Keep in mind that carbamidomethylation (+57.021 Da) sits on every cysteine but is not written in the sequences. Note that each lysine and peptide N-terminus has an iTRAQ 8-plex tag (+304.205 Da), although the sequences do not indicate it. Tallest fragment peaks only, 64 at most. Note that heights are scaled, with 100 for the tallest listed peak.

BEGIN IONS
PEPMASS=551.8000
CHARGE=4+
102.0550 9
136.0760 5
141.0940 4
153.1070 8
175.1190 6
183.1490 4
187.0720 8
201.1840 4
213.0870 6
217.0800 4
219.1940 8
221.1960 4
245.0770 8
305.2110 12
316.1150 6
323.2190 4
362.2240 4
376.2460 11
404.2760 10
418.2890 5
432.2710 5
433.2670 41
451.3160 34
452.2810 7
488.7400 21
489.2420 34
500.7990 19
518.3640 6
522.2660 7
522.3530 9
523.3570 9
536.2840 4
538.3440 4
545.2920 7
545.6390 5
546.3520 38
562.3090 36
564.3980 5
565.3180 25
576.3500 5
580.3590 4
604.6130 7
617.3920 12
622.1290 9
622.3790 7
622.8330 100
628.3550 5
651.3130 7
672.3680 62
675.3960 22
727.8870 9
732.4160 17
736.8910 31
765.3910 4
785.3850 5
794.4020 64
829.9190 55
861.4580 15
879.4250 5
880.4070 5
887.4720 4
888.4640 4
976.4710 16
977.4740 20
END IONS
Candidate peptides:
1. AGIADEVDESIGIDAIRR (99%)
Formula: C86[13C]7H158N27[15N]O33 | Calculated mass: 2203.1751 Da | Intensity explained: 60% | Bonds covered: 10 of 17 | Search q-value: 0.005 | Taxon: Phaeodactylum tricornutum | Cleavage: one end was not made by the enzyme | Order not shown by the fragments: S10-R17
Explained peaks:
- 175.12: y1+
- 500.80: y9++
- 565.32: y10++
- 622.83: y11++
- 672.37: y12++
- 736.89: y13++
- 794.40: y14++
- 829.92: y15++
- 376.25: b1+
- 433.27: b2+
- 546.35: b3+
- 617.39: b4+
- 732.42: b5+
- 861.46: b6+
- 727.89: y13-H2O++
- 785.39: y14-H2O++
- 518.36: a3+
- 187.07: int(AD)
- 217.08: int(ES)
- 245.08: int(DE)
- 316.12: int(ADE)
- 102.06: Imm-E
- 305.21: cleaved tag

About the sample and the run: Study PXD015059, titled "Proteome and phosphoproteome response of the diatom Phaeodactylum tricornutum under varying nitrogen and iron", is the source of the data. Sample from Phaeodactylum tricornutum. The sample: material: cells. Enzymatic digestion was performed using trypsin. Mass spectrometer used: LTQ Orbitrap Velos.